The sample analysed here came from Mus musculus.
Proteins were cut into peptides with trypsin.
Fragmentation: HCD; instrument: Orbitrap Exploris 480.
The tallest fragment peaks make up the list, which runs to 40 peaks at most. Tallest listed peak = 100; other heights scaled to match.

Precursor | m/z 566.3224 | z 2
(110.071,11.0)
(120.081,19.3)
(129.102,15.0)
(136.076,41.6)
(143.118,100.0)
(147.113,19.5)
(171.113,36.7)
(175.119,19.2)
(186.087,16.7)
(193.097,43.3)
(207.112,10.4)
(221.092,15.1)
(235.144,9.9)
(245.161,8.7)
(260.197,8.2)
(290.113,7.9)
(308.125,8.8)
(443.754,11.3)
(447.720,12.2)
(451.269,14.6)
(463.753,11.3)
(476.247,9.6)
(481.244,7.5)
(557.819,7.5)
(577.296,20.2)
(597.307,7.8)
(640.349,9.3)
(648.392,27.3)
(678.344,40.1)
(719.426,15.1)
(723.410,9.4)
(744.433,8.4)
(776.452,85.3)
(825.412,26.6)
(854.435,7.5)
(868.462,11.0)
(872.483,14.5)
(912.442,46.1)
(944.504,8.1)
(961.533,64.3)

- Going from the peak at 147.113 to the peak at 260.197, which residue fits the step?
  Peak-to-peak difference 113.084; matches leucine or isoleucine (L/I), residue mass 113.084.

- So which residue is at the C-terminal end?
  It is lysine (K).

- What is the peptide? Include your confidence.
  {"GIGQGASTSLIK": "99%"}

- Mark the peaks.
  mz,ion
129.10,y1-H2O
143.12,a2
147.11,y1
171.11,b2
186.09,GQ internal
260.20,y2
443.75,y9-H2O++
648.39,y6
719.43,y7
776.45,y8
854.44,b10-H2O
944.50,y10-NH3
961.53,y10

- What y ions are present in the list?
  y1, y2, y6, y7, y8 and y10.